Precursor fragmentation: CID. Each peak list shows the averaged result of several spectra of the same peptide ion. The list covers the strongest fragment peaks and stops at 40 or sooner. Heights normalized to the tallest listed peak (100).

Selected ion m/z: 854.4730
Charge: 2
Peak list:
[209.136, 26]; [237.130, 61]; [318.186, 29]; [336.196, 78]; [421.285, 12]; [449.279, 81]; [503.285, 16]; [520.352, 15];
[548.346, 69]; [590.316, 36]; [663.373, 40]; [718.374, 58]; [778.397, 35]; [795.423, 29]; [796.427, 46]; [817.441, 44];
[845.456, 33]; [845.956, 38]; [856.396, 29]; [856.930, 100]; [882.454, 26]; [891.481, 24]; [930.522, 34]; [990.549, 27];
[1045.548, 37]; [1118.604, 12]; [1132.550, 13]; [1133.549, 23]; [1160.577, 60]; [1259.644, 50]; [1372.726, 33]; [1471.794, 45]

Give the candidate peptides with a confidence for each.
HVVIVDDLVQSGGTLR
Estimated confidence: 99%
Alternative assignments: n/a

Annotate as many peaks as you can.
209.136: a2
237.130: b2
318.186: b3-H2O
336.196: b3
421.285: a4
449.279: b4
503.285: y5
520.352: a5
548.346: b5
590.316: y6
663.373: b6
718.374: y7
778.397: b7
817.441: y8
845.456: p-H2O++
845.956: p-NH3++
891.481: b8
930.522: y9
990.549: b9
1045.548: y10
1118.604: b10
1160.577: y11
1259.644: y12
1372.726: y13
1471.794: y14